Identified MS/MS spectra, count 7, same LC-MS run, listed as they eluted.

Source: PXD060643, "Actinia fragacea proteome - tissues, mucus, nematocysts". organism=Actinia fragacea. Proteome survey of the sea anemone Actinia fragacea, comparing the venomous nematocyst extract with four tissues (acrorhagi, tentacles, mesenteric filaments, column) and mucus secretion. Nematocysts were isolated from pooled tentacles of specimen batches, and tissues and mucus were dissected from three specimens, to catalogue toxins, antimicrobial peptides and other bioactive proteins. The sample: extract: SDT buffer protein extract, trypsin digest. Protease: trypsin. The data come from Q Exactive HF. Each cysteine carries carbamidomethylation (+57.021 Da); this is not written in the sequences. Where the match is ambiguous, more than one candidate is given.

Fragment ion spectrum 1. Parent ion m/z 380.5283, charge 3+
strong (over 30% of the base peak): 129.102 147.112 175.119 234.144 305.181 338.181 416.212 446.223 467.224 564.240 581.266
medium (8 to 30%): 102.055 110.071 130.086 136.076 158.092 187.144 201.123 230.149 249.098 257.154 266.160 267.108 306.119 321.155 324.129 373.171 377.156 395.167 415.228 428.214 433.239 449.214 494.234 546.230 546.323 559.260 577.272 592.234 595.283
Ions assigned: 175.12 [y_1]; 338.18 [y_2]; 467.22 [y_3]; 581.27 [y_4]; 230.15 [b_2]; 446.22 [b_4]; 158.09 [y_1-NH3]; 321.16 [y_2-NH3]; 449.21 [y_3-H2O]; 564.24 [y_4-NH3]; 428.21 [b_4-H2O]; 201.12 [int. SI]; 102.06 [imm. E]; 136.08 [imm. Y]
Sequences that fit: {"TKESINEYR": "confident"}
From protein: Major antigen-like (LOC116302485, A0A6P8ILG1)

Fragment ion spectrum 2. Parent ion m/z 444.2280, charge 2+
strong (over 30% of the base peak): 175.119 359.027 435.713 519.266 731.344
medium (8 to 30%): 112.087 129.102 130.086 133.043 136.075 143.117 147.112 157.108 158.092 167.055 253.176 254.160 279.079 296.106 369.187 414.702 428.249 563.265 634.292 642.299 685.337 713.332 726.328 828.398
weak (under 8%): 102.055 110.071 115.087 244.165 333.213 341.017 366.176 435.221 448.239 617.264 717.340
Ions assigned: 175.12 [y_1]; 519.27 [y_4]; 634.29 [y_5]; 731.34 [y_6]; 366.18 [y_6++]; 254.16 [b_2]; 369.19 [b_3]; 642.30 [b_5]; 713.33 [b_6]; 157.11 [y_1-H2O]; 158.09 [y_1-NH3]; 617.26 [y_5-NH3]; 685.34 [a_6]; 435.22 [precursor-H2O++]; 435.71 [precursor-NH3++]; 112.09 [imm. R-NH3]
Sequences that fit: {"RPDWSAR": "confident"}
From protein: RNA-binding protein 25-like isoform X1 (LOC116309075, A0A6P8J6Q8)

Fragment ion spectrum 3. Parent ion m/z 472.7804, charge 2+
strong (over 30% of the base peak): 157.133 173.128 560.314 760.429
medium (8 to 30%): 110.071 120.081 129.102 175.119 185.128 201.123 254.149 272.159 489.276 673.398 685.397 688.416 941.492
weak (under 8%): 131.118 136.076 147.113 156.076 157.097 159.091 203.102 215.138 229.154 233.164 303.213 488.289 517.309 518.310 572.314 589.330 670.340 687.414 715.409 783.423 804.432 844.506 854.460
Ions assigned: 175.12 [y_1]; 489.28 [y_4]; 560.31 [y_5]; 673.40 [y_6]; 760.43 [y_7]; 185.13 [b_2]; 272.16 [b_3]; 254.15 [b_3-H2O]; 157.13 [a_2]; 173.13 [int. IS-CO]; 201.12 [int. IS]
Sequences that fit: {"AISLANSIR": "confident"}
From protein: Adseverin-like (LOC116296709, A0A6P8I6H3)

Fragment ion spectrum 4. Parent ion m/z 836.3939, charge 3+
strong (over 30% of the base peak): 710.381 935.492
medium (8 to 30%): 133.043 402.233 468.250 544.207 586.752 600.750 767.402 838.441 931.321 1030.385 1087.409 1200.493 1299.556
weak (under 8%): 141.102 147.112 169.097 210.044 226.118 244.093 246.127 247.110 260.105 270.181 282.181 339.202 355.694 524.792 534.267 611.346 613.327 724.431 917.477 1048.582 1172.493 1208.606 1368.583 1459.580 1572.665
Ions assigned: 147.11 [y_1]; 402.23 [y_4]; 613.33 [y_6]; 710.38 [y_7]; 355.69 [y_7++]; 767.40 [y_8]; 838.44 [y_9]; 935.49 [y_10]; 468.25 [y_10++]; 1048.58 [y_11]; 524.79 [y_11++]; 1208.61 [y_12]; 1030.39 [b_9]; 1087.41 [b_10]; 544.21 [b_10++]; 1200.49 [b_11]; 600.75 [b_11++]; 1299.56 [b_12]; 1459.58 [b_13]; 1572.67 [b_14]; 917.48 [y_10-H2O]; 1172.49 [a_11]; 141.10 [int. PA-CO]; 169.10 [int. PA]; 226.12 [int. PAG]; 260.11 [int. VC]; 270.18 [int. GLV]; 282.18 [int. LPA]; 339.20 [int. LPAG]; 534.27 [int. PAGPPN]; 133.04 [imm. C(cam)]
Sequences that fit: {"STCDHSNDIGLVCLPAGPPNPSAK": "confident"}
From protein: LOW QUALITY PROTEIN: scavenger receptor cysteine-rich domain superfamily protein-like (LOC116287676, A0A6P8H440)

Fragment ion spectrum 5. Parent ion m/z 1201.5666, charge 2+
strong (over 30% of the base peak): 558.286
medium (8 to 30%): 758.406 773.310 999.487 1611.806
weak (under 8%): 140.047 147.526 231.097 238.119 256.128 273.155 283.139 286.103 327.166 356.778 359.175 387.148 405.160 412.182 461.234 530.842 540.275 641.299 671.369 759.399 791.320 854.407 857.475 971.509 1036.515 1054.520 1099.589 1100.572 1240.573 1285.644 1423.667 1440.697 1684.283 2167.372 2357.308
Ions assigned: 461.23 [y_4]; 558.29 [y_5]; 671.37 [y_6]; 758.41 [y_7]; 857.48 [y_8]; 971.51 [y_9]; 1285.64 [y_11]; 1611.81 [y_14]; 999.49 [y_18++]; 405.16 [b_4]; 791.32 [b_8]; 540.28 [y_5-H2O]; 286.10 [b_3-H2O]; 387.15 [b_4-H2O]; 773.31 [b_8-H2O]; 231.10 [int. ET]; 238.12 [int. PTG-H2O]; 256.13 [int. PTG]; 283.14 [int. PGQ]; 327.17 [int. PTQ]; 412.18 [int. PGQE]; 641.30 [int. PTQWQ]
Sequences that fit: {"SSETPTGMPTQWQNVSIPGQEK": "probable"}
From protein: Tight junction protein ZO-1-like isoform X1 (LOC116307187, A0A6P8J083)

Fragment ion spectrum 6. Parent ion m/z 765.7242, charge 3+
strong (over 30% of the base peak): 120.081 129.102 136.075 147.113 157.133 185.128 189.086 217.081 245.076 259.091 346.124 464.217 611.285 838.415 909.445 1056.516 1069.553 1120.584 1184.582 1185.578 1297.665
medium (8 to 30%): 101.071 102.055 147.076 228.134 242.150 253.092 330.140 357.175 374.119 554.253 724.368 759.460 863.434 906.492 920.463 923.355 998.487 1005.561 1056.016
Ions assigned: 147.11 [y_1]; 759.46 [y_6]; 906.49 [y_7]; 1069.55 [y_8]; 1184.58 [y_9]; 1297.67 [y_10]; 1056.02 [y_18++]; 185.13 [b_2]; 242.15 [b_3]; 998.49 [b_10]; 129.10 [y_1-H2O]; 1005.56 [y_8-CH4SO]; 1120.58 [y_9-CH4SO]; 554.25 [b_6-NH3]; 909.45 [b_9-H2O]; 157.13 [a_2]; 330.14 [int. SQN]; 357.18 [int. NLE]; 101.07 [imm. Q]; 102.06 [imm. E]; 136.08 [imm. Y]; 1185.58 [y_9 isotope]
Sequences that fit: {"IAGSQNLENAIDYM(ox)LEELKK": "probable"}
From protein: Carboxypeptidase Q (LOC116289924, A0A6P8H8F7)

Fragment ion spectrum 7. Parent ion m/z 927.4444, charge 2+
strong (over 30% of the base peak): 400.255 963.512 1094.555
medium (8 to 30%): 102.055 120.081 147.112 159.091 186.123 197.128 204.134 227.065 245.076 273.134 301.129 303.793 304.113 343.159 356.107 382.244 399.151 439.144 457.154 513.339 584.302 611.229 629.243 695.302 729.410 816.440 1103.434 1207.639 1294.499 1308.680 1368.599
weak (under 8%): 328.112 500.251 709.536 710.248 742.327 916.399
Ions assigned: 147.11 [y_1]; 204.13 [y_2]; 400.26 [y_4]; 513.34 [y_5]; 729.41 [y_7]; 816.44 [y_8]; 963.51 [y_9]; 1094.56 [y_10]; 1207.64 [y_11]; 1308.68 [y_12]; 245.08 [b_2]; 186.12 [y_2-H2O]; 382.24 [y_4-H2O]; 227.07 [b_2-H2O]; 356.11 [b_3-H2O]; 457.15 [b_4-H2O]; 629.24 [b_6-H2O]; 742.33 [b_7-H2O]; 102.06 [a_1]; 197.13 [int. PV]; 304.11 [int. SSE]; 120.08 [imm. F]
Sequences that fit: {"EDETATLMFSSELPVGK": "confident"}
From protein: Aminopeptidase (LOC116307796, A0A6P8J852)